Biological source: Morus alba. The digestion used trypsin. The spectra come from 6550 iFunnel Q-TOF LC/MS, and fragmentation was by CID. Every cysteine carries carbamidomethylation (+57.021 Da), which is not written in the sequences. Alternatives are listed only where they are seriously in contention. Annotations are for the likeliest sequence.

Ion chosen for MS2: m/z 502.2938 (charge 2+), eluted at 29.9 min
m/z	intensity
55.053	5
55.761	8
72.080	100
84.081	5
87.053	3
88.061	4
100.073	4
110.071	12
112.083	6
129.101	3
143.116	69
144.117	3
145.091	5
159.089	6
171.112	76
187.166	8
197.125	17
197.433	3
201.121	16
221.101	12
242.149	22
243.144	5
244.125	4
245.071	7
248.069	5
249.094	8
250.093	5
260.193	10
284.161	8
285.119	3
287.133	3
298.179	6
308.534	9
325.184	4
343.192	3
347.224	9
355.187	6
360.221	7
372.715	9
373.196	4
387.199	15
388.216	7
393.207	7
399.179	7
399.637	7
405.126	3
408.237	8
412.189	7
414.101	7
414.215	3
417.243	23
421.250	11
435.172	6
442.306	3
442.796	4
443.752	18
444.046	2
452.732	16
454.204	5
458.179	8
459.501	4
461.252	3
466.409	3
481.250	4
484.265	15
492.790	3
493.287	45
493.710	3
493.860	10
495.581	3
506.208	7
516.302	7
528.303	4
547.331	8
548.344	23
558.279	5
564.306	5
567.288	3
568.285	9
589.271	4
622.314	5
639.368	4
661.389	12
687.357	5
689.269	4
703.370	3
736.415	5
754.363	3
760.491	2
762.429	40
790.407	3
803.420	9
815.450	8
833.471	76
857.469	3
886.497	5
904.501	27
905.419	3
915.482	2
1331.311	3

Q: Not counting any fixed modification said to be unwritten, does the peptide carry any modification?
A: No, none to report.

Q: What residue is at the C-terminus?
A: K, lysine.

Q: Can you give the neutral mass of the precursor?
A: Neutral mass = 2 × (m/z − 1.00728) = 1002.573 Da.

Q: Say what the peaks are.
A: y3 347.22, y6 661.39, y7 762.43, y8 833.47, y8²⁺ 417.24, y9 904.50, b2 171.11, b3 242.15, b4 343.19, b9 857.47, y1-H2O 129.10, y4-H2O 442.31, y7-H2O²⁺ 372.72, y8-H2O 815.45, y8-H2O²⁺ 408.24, y9-H2O 886.50, y9-H2O²⁺ 443.75, b4-H2O 325.18, a2 143.12, p-H2O²⁺ 493.29, int. SL 201.12, int. ATN 287.13, imm V 72.08, imm K-NH3 84.08, imm N 87.05

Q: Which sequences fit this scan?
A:
1) VAATNSLLSK (almost certain, 99%)